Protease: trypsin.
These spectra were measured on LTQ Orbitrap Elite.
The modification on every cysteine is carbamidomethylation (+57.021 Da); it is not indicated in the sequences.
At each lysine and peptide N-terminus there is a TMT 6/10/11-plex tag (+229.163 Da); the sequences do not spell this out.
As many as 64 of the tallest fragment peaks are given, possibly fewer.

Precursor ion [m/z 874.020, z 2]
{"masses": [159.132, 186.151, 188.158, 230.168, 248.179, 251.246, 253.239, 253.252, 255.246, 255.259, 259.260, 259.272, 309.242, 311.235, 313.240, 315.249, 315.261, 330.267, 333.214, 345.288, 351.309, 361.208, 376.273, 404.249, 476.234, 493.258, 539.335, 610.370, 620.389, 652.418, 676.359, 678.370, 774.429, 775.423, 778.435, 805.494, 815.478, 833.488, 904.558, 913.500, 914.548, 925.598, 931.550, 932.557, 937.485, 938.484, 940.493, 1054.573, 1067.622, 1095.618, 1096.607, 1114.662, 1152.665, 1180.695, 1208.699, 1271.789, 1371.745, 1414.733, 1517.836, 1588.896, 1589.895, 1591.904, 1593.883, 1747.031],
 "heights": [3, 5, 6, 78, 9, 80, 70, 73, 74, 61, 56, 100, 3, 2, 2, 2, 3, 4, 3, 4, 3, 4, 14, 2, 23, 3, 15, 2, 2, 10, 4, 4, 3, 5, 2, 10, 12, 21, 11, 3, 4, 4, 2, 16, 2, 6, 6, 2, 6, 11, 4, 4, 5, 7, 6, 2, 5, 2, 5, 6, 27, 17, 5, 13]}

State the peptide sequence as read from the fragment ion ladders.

For the precursor at m/z 874.020 in charge state 2+, the neutral mass is 1746.025 Da.

y ladder from the C-terminus, baseline water + proton = 19.018:
y1 376.273: +357.255 = K(+229.16)
y2 539.335: +163.062 = Y
y3 652.418: +113.083 = L/I
y4 815.478: +163.060 = Y
y5 914.548: +99.070 = V
Last y ion to whole peptide (MH+): 832.48 = an unassigned stretch

Take a proton (1.007) as the start and read the b series from the N-terminus:
b1 361.208: +360.201 = M with the terminal +229.16
b2 476.234: +115.026 = D
b3 833.488: +357.254 = K(+229.16)
b4 932.557: +99.069 = V
b5 1095.618: +163.061 = Y
b6 1208.699: +113.081 = L/I
Delta (MH+ - H2O - last b): 520.32 = possibly K(+229.16) + Y (order not shown)

The peptide assignment is MDKVYLYK, for which the calculated mass is 1746.036 Da. Note that the steps do not separate L from I.

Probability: 99%
Marked peaks: 230.168 (intact tag) | 476.234 (b2) | 833.488 (b3) | 932.557 (b4) | 539.335 (y2) | 376.273 (y1) | 1747.031 (precursor) | 815.478 (y4) | 904.558 (a4) | 1095.618 (b5) | 805.494 (a3) | 652.418 (y3) | 1208.699 (b6) | 1067.622 (a5) | 361.208 (b1) | 914.548 (y5) | 333.214 (a1)